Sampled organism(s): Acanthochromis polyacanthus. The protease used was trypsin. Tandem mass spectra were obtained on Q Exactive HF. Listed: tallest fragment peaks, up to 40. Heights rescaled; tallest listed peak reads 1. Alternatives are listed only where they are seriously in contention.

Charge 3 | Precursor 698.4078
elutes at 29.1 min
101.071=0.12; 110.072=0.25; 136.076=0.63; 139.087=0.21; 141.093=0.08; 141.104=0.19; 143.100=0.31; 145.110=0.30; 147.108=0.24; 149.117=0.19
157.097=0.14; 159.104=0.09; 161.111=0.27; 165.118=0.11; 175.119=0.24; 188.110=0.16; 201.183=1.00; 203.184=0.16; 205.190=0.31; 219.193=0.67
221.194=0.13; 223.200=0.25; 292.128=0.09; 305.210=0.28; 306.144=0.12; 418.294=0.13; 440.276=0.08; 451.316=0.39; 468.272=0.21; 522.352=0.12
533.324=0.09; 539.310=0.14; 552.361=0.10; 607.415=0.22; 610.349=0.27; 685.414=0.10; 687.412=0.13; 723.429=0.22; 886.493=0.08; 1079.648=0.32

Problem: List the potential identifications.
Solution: (+304.21)-YAALYQPLFDK(+304.21)R
Assignment confidence: confident, 99%

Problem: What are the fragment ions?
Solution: {"101.071": "imm. Q", "136.076": "imm. Y", "175.119": "y(1)", "305.210": "cleaved tag", "440.276": "a(1)", "468.272": "b(1)", "539.310": "b(2)", "607.415": "y(2)", "610.349": "b(3)", "723.429": "b(4)", "886.493": "b(5)", "1079.648": "y(6)"}

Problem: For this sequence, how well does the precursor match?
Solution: From the calculated m/z, 698.4050, an error of +4.1 ppm follows.

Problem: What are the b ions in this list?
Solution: b1, b2, b3, b4 and b5.

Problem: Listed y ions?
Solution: y1, y2 and y6.

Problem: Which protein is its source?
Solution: Nucleosome assembly protein 1-like 1 (A0A3Q1HDC4), residues 107 to 118; it is shared, with other genes numbering 4.